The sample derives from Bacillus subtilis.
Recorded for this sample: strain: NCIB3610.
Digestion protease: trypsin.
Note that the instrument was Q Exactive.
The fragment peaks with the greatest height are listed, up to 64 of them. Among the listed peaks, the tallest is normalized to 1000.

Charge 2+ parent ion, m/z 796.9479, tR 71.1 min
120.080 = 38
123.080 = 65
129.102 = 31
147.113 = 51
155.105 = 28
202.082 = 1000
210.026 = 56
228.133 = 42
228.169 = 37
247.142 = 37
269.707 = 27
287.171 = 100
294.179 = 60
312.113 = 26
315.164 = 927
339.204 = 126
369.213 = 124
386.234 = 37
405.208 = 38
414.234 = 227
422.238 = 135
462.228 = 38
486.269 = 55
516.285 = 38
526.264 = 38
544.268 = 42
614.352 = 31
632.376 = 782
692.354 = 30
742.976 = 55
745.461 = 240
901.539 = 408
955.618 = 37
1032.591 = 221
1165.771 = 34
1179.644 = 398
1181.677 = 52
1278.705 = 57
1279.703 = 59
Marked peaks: y1+ +K (147.11), y2+ +F (294.18), y3+ +Q (422.24), y5+ +PL (632.38), y6+ +L (745.46), y8+ +GV (901.54), y9+ +M (1032.59), y10+ +F (1179.64), y11+ +V (1278.71), b2+ +SN (202.08), b3+ +L (315.16), b4+ +V (414.23), b6+ +FM (692.35), y1-H2O+ (129.10), y3-NH3+ (405.21), b5-NH3+ (544.27), a3+ (287.17), int NL (228.13), int VF (247.14), int PLQ (339.20), int PLQF (486.27), imm. F (120.08), y11+ isotope (1279.70)
Candidates:
  SNLVFMGVLPLQFK - near certain, 99%
Formula: C76H121N17O18S; Calculated monoisotopic mass: 1591.8796 Da; Mass error: +1.0 ppm; Intensity explained: 88%; Cleavages seen: 10 of 13; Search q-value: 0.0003; Species: Bacillus subtilis; Order not shown by the fragments: S1-N2, G7-V8, P10-L11